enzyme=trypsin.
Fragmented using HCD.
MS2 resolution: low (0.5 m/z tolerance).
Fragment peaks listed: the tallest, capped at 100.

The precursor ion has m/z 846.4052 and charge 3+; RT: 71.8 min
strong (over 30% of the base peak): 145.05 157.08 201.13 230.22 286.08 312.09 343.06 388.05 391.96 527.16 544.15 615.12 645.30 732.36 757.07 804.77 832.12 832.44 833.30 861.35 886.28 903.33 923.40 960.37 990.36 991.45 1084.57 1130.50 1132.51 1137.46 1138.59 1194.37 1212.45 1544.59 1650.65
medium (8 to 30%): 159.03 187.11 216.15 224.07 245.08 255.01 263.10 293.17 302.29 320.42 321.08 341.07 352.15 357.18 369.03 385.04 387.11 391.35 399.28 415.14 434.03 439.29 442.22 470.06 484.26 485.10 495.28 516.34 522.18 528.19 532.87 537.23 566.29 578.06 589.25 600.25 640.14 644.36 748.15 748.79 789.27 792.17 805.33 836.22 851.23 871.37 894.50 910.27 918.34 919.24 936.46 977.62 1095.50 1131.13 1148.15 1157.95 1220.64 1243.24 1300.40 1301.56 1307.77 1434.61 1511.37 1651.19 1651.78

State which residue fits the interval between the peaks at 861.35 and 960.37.
A gap of 99.02 fits valine (V), residue mass 99.07.

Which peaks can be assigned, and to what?
157.08 y1-H2O+ | 286.08 b3+ | 312.09 y2+ | 399.28 b4+ | 645.30 y5+ | 732.36 y6+ | 789.27 b15++ | 804.77 y14++ | 861.35 y7+ | 894.50 b17-H2O++ | 903.33 b17++ | 960.37 y8+ | 1194.37 y10+ | 1212.45 y22++

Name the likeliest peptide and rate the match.
IGDLVSTDQPFGLSM(ox)VESGFEHR, probability 0.99

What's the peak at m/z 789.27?
The m/z 789.27 peak is b15++, meaning the first 15 residues (IGDLVSTDQPFGLSM), charge 2+.